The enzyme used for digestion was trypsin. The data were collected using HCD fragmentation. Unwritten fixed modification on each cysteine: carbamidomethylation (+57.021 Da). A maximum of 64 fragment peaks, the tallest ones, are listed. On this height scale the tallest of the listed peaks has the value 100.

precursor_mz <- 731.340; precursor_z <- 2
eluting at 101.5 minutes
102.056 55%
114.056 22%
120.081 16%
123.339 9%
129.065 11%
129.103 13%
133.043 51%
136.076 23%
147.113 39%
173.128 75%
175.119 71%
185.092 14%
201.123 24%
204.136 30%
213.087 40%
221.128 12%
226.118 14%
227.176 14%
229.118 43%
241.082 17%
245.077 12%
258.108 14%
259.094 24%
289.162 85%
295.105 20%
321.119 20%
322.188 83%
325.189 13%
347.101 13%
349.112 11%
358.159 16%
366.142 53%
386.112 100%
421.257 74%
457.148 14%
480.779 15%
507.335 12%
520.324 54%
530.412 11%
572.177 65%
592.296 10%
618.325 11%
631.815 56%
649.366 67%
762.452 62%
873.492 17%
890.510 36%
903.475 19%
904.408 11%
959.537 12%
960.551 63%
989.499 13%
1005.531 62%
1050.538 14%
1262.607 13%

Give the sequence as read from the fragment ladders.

The precursor ion (m/z 731.340, charge 2+) has a neutral mass of 1460.665 Da.

We read the y series from the C-terminus, starting from water plus a proton (19.018):
y1 175.119: +156.101 = R
y2 322.188: +147.069 = F
y3 421.257: +99.069 = V
y4 520.324: +99.067 = V
y5 649.366: +129.042 = E
y6 762.452: +113.086 = L/I
y7 890.510: +128.058 = Q
y8 1005.531: +115.021 = D
Difference between MH+ and the last y ion: 456.14 = an unread stretch

From a start of one proton (1.007), the b ions read from the N-terminal end:
b? 386.112: +385.105 = an unread stretch
b? 457.148: +71.036 = A
b? 572.177: +115.029 = D

Partial sequence: [385.105]ADQLEVVFR. Leu and Ile weigh the same, so both are written L.

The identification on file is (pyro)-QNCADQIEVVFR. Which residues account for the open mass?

385.105 Da is (pyro)-QNC(cam), whose residues add up to 385.106.
The peptide's calculated mass is 1460.672 Da.

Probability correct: 99%
Fragment assignments: 386.112 b3, 322.188 y2, 421.257 y3, 175.119 y1, 649.366 y5, 572.177 b5, 762.452 y6, 1005.531 y8, 102.056 imm. E, 520.324 y4, 133.043 imm. C(cam), 229.118 EV internal, 890.510 y7, 201.123 EV-CO internal, 873.492 y7-NH3, 120.081 imm. F, 457.148 b4, 347.101 CAD internal